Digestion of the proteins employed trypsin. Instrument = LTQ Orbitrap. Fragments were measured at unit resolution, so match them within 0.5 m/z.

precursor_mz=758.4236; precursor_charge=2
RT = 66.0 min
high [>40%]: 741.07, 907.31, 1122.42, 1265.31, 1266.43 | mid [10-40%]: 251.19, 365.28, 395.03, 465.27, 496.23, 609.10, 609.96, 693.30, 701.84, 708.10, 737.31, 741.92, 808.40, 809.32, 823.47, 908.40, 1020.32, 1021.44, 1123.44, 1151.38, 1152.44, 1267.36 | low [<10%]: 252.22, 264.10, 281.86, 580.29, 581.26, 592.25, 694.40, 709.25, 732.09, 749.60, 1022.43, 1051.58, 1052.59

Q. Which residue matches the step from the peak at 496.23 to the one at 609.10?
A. The gap comes to 112.87. The residue that fits is leucine or isoleucine (L/I), residue mass 113.08.

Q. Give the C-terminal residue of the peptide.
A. Lysine, i.e. K.

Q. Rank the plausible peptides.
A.
* LHNMIVDLDNVVK(+6) (confident, 99%)

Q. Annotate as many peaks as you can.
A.
y4+	465.27
y5+	580.29
y6+	693.30
y7+	808.40
y8+	907.31
y9+	1020.32
y10+	1151.38
y11+	1265.31
y12++	701.84
b2+	251.19
b3+	365.28
b4+	496.23
b5+	609.10
b6+	708.10
b7+	823.47
b9+	1051.58
b5-NH3+	592.25
precursor-H2O++	749.60
y6+ 13C	694.40
b6+ 13C	709.25
y7+ 13C	809.32
y8+ 13C	908.40
y9+ 13C	1021.44
b9+ 13C	1052.59
y10+ 13C	1152.44
y11+ 13C	1266.43